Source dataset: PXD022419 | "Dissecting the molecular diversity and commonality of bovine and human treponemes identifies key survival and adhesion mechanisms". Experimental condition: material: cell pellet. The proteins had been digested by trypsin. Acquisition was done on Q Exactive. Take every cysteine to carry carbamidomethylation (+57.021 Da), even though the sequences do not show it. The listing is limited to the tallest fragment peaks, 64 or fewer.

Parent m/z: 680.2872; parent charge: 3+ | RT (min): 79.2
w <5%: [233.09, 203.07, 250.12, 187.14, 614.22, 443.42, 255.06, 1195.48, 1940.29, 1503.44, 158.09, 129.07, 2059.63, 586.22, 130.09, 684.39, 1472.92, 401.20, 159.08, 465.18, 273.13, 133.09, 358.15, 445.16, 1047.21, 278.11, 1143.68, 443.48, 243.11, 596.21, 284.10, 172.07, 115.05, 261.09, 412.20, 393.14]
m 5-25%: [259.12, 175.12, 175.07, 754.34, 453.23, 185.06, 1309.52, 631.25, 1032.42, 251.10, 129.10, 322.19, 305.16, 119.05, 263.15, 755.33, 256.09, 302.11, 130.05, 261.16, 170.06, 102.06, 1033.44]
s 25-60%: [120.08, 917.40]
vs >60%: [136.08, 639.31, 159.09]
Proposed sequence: DSAGNWVNYDYDWMFR 99%
Elemental formula: C93H119N23O28S
Calculated mass: 2037.8316 Da
Mass error: +4.0 ppm
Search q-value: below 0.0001
Source protein: glycerophosphodiester phosphodiesterase (glpQ, A0AAE6IW36)
Location: 243-258
Matched peaks: [(120.08, "immonium F"), (129.07, "internal AG"), (136.08, "immonium Y"), (158.09, "y1-NH3"), (159.09, "immonium W"), (172.07, "internal GN"), (175.07, "a2"), (175.12, "y1"), (185.06, "b2-H2O"), (203.07, "b2"), (243.11, "internal AGN"), (250.12, "internal NY-CO"), (256.09, "b3-H2O"), (278.11, "internal NY"), (302.11, "internal DW"), (305.16, "y2-NH3"), (322.19, "y2"), (358.15, "internal GNW"), (445.16, "b5"), (453.23, "y3"), (465.18, "internal YDW"), (614.22, "b6-NH3"), (631.25, "b6"), (639.31, "y4"), (754.34, "y5"), (917.40, "y6"), (1032.42, "y7"), (1195.48, "y8"), (1309.52, "y9")]